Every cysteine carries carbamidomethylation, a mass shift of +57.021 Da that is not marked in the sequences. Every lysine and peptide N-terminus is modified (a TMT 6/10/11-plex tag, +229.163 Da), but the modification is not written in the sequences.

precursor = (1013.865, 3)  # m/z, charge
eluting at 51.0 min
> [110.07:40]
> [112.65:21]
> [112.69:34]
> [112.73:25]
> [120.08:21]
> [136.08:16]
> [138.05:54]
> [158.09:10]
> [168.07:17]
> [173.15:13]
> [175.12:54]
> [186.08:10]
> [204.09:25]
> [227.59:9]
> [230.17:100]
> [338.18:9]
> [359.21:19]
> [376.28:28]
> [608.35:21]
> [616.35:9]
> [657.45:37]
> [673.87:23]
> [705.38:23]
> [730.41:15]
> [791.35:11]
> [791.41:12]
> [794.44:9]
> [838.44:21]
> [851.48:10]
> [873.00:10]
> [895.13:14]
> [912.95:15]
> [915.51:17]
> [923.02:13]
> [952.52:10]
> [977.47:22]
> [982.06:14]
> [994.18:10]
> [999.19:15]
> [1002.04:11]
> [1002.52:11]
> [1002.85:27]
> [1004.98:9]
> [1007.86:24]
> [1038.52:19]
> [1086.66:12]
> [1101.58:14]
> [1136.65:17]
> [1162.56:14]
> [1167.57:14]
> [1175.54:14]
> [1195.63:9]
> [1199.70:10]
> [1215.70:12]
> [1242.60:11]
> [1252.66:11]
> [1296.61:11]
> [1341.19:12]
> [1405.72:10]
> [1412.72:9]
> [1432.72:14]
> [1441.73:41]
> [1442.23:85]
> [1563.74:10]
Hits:
  EKLQEEMLQREEAESTLQSFR - near certain, 99%
PTMs: only the fixed ones; Molecular formula: C124[13C]8H217N33[15N]2O44S; Calculated monoisotopic mass: 3038.5748 Da; Share of listed intensity explained: 38%; Bond coverage: 13 of 20; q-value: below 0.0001; Source protein: Vimentin (Vim, P20152); Residues: 187-207; Taxon: Mus musculus; Measured neutral mass: 3038.573 Da
Fragment ions: 230.17 tag ion, 175.12 y(1), 1007.86 parent-18^3+, 673.87 b(7)^2+, 977.47 y(16)^2+, 608.35 b(6)^2+, 120.08 imm F, 838.44 y(7), 1038.52 y(9), 359.21 b(1), 730.41 b(8)^2+, 912.95 y(15)^2+, 1101.58 b(14)^2+, 1162.56 y(19)^2+, 1167.57 y(10), 1341.19 y(20)^2+, 1215.70 b(6), 1086.66 b(5), 1296.61 y(11), 158.09 y(1)-17, 1563.74 y(13)-17, 794.44 b(9)^2+, 1195.63 b(16)^2+

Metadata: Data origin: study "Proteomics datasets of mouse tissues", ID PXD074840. The sample under study is from Mus musculus. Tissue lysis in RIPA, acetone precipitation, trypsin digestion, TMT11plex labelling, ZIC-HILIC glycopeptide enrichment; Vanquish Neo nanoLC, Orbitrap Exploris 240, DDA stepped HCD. Experimental condition: strain: C57BL/6N; sex: male and female mixed in TMT set. Digested with trypsin. Fragmentation by HCD; spectra measured on Orbitrap Exploris 240.